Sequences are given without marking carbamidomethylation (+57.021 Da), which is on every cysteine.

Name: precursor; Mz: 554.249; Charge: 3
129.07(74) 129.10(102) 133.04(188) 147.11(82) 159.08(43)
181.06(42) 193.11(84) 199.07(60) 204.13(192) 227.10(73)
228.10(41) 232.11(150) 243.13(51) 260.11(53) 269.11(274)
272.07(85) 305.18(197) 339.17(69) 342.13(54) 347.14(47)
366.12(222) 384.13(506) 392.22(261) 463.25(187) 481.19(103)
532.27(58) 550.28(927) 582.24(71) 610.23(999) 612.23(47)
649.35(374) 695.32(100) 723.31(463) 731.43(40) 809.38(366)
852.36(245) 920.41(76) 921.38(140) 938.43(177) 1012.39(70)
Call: HMDPEIECVSASTGK (99%)
Mods: only the fixed ones | Chemical formula: C67H109N19O26S2 | Explained intensity: 91% | Cleavages seen: 13 of 14 | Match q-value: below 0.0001 | Source protein: Ribosomal RNA-processing protein 40 (FUG_LOCUS55240, A0A4U9F230) | Position in protein: 181-195 | Taxon: Gibberella zeae | Precursor neutral mass: 1659.725 Da | Residues the ladder does not order: H1-M2
Assignments: y(1) 147.11, y(2) 204.13, y(3) 305.18, y(4) 392.22, y(5) 463.25, y(6) 550.28, y(7) 649.35, y(8) 809.38, y(9) 938.43, b(2) 269.11, b(3) 384.13, b(4) 481.19, b(5) 610.23, b(6) 723.31, b(7) 852.36, b(8) 1012.39, y(1)-18 129.10, y(6)-18 532.27, y(9)-18 920.41, b(3)-18 366.12, a(5) 582.24, a(6) 695.32, int SA 159.08, int PE 227.10, int CV-28 232.11, int EI 243.13, int CV 260.11, int DPE 342.13, int CVS 347.14, immonium C(cam) 133.04

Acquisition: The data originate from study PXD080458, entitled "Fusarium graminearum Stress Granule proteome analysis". Taxonomy: Fusarium graminearum. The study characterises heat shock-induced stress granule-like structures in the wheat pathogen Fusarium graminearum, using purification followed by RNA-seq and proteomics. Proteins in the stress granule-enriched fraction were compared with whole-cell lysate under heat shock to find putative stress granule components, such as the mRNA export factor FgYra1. The sample: extract: stress granule-enriched fraction. Proteins were subjected to digestion with trypsin. Instrument: Q Exactive.